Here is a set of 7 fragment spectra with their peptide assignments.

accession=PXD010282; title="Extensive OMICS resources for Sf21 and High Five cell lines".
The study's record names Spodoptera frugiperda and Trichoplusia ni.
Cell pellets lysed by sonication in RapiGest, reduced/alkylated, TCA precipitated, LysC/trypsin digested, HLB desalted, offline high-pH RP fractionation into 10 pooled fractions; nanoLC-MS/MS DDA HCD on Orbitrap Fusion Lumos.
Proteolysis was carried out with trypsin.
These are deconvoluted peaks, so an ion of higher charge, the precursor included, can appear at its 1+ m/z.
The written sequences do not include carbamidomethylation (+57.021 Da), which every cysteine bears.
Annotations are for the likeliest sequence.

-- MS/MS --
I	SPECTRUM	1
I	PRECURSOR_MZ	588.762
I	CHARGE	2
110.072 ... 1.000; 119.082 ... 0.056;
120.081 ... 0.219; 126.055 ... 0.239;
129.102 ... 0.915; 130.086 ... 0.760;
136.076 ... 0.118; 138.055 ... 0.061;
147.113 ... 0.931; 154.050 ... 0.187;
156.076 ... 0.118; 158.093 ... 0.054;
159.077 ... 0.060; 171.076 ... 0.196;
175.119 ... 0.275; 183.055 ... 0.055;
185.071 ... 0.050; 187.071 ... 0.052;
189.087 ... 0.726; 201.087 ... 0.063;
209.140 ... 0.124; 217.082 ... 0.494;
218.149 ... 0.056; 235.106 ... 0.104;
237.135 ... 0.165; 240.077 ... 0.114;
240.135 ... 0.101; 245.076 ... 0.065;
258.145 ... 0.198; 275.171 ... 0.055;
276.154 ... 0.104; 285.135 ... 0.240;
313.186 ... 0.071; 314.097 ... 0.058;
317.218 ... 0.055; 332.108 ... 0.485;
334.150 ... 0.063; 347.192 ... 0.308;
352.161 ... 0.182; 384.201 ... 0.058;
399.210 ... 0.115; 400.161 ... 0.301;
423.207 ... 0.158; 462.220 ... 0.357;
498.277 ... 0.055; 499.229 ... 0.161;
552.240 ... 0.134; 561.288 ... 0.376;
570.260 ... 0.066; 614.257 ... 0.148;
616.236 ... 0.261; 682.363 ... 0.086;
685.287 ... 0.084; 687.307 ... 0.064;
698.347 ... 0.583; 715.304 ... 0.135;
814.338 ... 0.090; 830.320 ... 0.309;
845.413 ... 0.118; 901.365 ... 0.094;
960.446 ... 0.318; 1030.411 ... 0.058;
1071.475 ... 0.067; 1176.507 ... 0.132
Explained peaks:
y1 +K 147.113
y2 +E 276.154
y3 +A 347.192
y4 +D 462.220
y5 +V 561.288
y6 +H 698.347
y7 +F 845.413
y7(2+) 423.207
y8 +D 960.446
b2 +SE 217.082
b3 +D 332.108
b5 +FH 616.236
b6 +V 715.304
b8 +DA 901.365
b9 +E 1030.411
y1-H2O 129.102
y1-NH3 130.086
y2-H2O 258.145
y9-H2O 1071.475
b3-H2O 314.097
a2 189.087
a6 687.307
int(DA-CO) 159.077
int(DA) 187.071
int(AE) 201.087
int(HV-CO) 209.140
int(HV) 237.135
int(ED) 245.076
int(FH) 285.135
int(HVD) 352.161
int(FHV) 384.201
int(DFH) 400.161
int(DFHV) 499.229
immonium H 110.072
immonium F 120.081
ID: SEDFHVDAEK
Conf.: very strong, 99%
PTMs: none | Explained intensity: 76% | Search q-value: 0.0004 | Measured neutral mass: 1175.509 Da | Order taken from the database: S1-E2

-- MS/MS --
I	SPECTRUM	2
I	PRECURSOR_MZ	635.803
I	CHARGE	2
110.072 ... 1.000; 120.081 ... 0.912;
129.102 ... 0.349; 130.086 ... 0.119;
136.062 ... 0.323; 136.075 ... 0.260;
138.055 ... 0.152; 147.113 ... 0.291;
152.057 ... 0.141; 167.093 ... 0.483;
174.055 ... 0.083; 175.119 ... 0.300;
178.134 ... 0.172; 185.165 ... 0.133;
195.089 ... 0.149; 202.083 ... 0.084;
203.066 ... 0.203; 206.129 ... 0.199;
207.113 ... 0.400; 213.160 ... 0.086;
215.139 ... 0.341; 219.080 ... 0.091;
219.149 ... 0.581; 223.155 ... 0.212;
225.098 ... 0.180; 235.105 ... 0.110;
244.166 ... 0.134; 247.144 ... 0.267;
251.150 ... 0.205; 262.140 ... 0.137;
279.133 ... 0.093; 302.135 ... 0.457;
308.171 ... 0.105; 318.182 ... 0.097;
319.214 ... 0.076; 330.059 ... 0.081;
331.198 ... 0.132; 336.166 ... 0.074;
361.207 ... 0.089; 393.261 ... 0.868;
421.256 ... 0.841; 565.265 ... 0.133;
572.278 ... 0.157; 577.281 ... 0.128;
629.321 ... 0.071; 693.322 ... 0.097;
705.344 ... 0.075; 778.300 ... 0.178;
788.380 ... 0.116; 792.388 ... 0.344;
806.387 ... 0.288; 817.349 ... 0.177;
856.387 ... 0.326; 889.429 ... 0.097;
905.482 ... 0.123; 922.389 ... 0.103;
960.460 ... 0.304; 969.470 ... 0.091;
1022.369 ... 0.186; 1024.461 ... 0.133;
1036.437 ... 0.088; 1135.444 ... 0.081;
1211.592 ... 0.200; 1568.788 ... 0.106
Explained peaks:
y1 +K 147.113
y2 +P 244.166
y3 +S 331.198
y5 +SM(ox) 565.265
y6 +Q 693.322
y7 +Y 856.387
y8 +I 969.470
b2 +SD 203.066
b3 +V 302.135
y1-H2O 129.102
y1-NH3 130.086
y6-CH4SO 629.321
y7-CH4SO 792.388
immonium Y 136.075
ID: SDVIYQSM(ox)SPK
Conf.: very strong, 99%
PTMs: oxidation on M8 | Explained intensity: 21% | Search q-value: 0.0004 | Measured neutral mass: 1269.591 Da | Order taken from the database: S1-D2, S7-M8

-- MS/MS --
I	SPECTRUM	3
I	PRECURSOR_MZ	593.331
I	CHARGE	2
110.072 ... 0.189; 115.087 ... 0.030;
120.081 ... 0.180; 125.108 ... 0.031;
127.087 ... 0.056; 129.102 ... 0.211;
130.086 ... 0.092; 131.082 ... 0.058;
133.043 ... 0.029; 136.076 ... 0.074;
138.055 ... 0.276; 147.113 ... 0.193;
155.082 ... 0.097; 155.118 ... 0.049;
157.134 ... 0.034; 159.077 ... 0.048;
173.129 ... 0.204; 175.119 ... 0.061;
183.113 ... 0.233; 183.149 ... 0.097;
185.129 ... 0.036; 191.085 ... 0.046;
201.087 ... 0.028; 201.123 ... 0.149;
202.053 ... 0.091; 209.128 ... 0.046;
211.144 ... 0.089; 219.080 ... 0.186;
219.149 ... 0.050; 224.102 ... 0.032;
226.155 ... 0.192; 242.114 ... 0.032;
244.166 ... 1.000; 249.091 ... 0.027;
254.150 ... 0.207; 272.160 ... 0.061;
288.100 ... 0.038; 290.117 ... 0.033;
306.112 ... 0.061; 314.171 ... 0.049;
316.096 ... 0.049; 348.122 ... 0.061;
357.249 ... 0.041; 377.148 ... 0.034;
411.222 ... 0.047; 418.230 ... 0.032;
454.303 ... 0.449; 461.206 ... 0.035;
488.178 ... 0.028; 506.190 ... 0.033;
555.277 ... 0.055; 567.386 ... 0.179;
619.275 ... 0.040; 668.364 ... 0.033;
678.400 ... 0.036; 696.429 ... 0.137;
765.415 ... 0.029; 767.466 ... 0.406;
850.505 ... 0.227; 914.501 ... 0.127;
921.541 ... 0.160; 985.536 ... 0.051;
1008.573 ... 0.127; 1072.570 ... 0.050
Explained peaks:
y1 +K 147.113
y2 +P 244.166
y3 +L 357.249
y4 +P 454.303
y5 +L 567.386
y6 +E 696.429
y7 +A 767.466
y8 +M(ox) 914.501
y9 +A 985.536
y10 +S 1072.570
b2 +LS 201.123
b3 +A 272.160
b6 +M(ox)AE 619.275
y1-H2O 129.102
y1-NH3 130.086
y2-H2O 226.155
y8-CH4SO 850.505
y9-CH4SO 921.541
y10-CH4SO 1008.573
b2-H2O 183.113
b3-H2O 254.150
b6-CH4SO 555.277
b7-CH4SO 668.364
b8-CH4SO 765.415
a2 173.129
int(SA-CO) 131.082
int(SA) 159.077
int(LP-CO) 183.149
int(AM(ox)-CO) 191.085
int(AE) 201.087
int(LP) 211.144
int(AM(ox)) 219.080
int(SAM(ox)-H2O) 288.100
int(AM(ox)A) 290.117
int(SAM(ox)) 306.112
int(AEL) 314.171
int(M(ox)AE) 348.122
int(SAM(ox)A) 377.148
int(AELP) 411.222
int(M(ox)AEL) 461.206
ID: LSAM(ox)AELPLPK
Conf.: very strong, 99%
PTMs: oxidation on M4 | Explained intensity: 78% | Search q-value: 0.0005 | Source protein: SFRICE_014130 (LOC118280960, A0A2H1WE80) | Protein's organism: Spodoptera frugiperda | Measured neutral mass: 1184.647 Da | Order taken from the database: none

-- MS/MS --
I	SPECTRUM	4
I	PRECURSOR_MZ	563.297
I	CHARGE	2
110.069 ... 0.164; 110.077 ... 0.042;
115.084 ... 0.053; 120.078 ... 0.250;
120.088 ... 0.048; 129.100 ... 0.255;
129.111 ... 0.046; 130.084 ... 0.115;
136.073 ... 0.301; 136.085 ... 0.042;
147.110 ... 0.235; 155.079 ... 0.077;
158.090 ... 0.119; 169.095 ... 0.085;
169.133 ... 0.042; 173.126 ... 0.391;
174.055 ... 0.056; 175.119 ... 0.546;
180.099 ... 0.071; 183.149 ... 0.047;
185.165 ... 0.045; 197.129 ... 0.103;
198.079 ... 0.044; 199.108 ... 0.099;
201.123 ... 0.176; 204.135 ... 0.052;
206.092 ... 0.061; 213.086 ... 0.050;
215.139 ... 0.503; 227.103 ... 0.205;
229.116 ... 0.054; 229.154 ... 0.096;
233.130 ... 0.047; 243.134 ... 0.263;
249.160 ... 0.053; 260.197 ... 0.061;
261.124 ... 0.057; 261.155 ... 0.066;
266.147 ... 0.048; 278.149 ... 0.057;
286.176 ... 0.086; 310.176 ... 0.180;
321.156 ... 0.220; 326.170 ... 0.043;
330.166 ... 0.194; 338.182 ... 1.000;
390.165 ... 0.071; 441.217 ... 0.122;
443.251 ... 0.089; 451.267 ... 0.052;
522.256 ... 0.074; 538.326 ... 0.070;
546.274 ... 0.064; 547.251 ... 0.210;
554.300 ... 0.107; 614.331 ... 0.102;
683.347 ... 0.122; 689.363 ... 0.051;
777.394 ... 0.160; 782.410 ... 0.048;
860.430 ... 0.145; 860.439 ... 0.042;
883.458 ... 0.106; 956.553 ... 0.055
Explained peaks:
y1 +K 147.110
y2 +Y 310.176
y3 +M 441.217
y4 +L 554.300
y5 +E 683.347
y6 +V 782.410
y7 +T 883.458
b2 +LE 243.134
b4 +TV 443.251
b3-H2O 326.170
a2 215.139
int(ETV) 330.166
immonium Y 136.073
ID: LETVELMYK
Conf.: very strong, 99%
PTMs: none | Explained intensity: 27% | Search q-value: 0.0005 | Source protein: Multiple inositol polyphosphate phosphatase 1 (LOC118267212, A0A9R0D1J2) | Protein's organism: Spodoptera frugiperda | Measured neutral mass: 1124.579 Da | Order taken from the database: L1-E2

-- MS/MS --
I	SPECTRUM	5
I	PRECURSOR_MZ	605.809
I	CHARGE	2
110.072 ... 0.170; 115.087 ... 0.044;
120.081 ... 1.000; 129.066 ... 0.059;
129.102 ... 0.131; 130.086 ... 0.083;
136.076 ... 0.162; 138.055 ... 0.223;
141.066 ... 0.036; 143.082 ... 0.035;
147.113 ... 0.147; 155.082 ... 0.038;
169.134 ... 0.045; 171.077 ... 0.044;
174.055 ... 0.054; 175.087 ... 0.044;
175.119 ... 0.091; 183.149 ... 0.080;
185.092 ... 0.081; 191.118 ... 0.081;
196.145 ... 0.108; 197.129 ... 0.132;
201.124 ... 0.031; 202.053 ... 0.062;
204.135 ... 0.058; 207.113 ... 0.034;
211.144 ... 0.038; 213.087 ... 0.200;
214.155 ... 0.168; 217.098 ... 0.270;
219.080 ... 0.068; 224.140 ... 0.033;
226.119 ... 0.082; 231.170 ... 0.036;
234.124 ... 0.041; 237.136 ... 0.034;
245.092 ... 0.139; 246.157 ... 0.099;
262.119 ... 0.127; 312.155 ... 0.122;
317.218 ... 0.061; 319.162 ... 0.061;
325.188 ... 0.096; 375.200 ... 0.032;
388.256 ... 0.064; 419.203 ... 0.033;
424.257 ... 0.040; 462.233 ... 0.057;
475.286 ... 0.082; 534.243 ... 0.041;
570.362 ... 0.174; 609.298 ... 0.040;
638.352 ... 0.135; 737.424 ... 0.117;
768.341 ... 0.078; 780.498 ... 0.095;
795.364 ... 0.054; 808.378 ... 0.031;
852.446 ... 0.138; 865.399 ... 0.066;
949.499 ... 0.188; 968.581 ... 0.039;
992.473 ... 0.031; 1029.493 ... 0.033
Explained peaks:
y1 +K 147.113
y3 +GI 317.218
y4 +A 388.256
y5 +S 475.286
y6 +Y 638.352
y7 +V 737.424
y8 +D 852.446
y9 +P 949.499
b2 +FN 262.119
y1-H2O 129.102
y1-NH3 130.086
b2-NH3 245.092
a2 234.124
int(PDV) 312.155
immonium F 120.081
immonium Y 136.076
ID: FNPDVYSAGIK
Conf.: very strong, 99%
PTMs: none | Explained intensity: 43% | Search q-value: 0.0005 | Measured neutral mass: 1209.603 Da | Order taken from the database: F1-N2, G9-I10

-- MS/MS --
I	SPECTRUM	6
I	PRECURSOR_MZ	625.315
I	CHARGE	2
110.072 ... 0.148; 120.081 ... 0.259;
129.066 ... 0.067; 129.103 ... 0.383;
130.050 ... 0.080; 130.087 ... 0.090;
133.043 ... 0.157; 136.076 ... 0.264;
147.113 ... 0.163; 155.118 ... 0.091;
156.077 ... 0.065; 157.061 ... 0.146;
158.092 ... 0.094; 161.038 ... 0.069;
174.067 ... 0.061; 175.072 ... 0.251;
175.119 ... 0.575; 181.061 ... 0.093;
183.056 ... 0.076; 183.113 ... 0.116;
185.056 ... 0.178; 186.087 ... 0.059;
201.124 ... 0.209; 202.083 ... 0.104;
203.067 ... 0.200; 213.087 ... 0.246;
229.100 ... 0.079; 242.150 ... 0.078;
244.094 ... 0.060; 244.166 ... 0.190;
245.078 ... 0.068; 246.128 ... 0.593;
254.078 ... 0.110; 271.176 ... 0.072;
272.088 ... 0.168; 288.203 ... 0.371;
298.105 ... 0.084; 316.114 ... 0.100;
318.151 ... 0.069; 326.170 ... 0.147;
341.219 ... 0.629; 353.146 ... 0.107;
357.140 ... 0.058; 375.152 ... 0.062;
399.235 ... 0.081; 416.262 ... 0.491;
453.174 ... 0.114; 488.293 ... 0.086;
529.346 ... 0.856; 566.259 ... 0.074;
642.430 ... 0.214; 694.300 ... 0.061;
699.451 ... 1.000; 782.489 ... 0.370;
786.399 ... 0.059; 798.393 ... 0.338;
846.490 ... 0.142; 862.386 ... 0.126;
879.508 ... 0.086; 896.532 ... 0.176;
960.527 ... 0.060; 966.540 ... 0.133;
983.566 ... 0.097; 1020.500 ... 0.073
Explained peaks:
y1 +R 175.119
y2 +L 288.203
y3 +Q 416.262
y4 +L 529.346
y5 +L 642.430
y6 +G 699.451
y7 +M(ox) 846.490
y8 +N 960.527
b2 +DS 203.067
y1-NH3 158.092
y2-NH3 271.176
y3-NH3 399.235
y7-CH4SO 782.489
y8-CH4SO 896.532
y9-CH4SO 983.566
b2-H2O 185.056
b3-H2O 272.088
a2 175.072
int(M(ox)GL) 318.151
ID: DSSNM(ox)GLLQLR
Conf.: very strong, 99%
PTMs: oxidation on M5 | Explained intensity: 46% | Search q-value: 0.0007 | Measured neutral mass: 1248.615 Da | Order taken from the database: D1-S2

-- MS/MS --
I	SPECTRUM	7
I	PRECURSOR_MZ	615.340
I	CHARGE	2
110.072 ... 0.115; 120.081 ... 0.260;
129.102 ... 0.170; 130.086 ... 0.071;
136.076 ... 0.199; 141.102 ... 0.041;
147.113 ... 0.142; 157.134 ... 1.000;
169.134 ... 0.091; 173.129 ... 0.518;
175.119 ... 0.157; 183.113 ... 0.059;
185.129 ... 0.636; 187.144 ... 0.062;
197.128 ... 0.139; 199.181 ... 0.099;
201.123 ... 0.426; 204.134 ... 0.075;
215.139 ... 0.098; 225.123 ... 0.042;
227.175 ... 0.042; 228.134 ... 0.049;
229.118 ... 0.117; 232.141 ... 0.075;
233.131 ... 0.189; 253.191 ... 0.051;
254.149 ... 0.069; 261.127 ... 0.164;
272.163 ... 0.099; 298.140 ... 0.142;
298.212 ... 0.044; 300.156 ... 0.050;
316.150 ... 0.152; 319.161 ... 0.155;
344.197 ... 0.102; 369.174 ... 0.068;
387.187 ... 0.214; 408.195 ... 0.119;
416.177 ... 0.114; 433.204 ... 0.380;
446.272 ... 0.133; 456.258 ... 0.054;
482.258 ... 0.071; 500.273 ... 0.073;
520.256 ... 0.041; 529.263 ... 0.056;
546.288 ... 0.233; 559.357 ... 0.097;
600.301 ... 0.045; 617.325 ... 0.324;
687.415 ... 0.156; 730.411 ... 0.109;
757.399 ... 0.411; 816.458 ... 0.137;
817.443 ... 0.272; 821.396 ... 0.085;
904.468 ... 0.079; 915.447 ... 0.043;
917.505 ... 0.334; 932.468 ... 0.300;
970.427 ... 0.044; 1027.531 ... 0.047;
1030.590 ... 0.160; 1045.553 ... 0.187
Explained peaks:
y1 +K 147.113
y3 +GD 319.161
y4 +N 433.204
y5 +I 546.288
y6 +A 617.325
y7 +L 730.411
y8 +S 817.443
y9 +D 932.468
y10 +L 1045.553
b2 +AL 185.129
b3 +L 298.212
b5 +DS 500.273
y1-H2O 129.102
y1-NH3 130.086
y4-NH3 416.177
y5-NH3 529.263
y6-NH3 600.301
y9-NH3 915.447
b5-H2O 482.258
a2 157.134
int(SL-CO) 173.129
int(SL-H2O) 183.113
int(LL-CO) 199.181
int(SL) 201.123
int(LL) 227.175
int(IN) 228.134
int(LD) 229.118
int(SLA-H2O) 254.149
int(SLA) 272.163
int(LDS-H2O) 298.140
int(LDS) 316.150
int(DSLA) 387.187
ID: ALLDSLAINGDK
Conf.: very strong, 99%
PTMs: none | Explained intensity: 62% | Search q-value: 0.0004 | Source protein: Uncharacterized protein LOC118279006 (LOC118279006, A0A9R0F3W3) | Protein's organism: Spodoptera frugiperda | Measured neutral mass: 1228.665 Da | Order taken from the database: A1-L2, G10-D11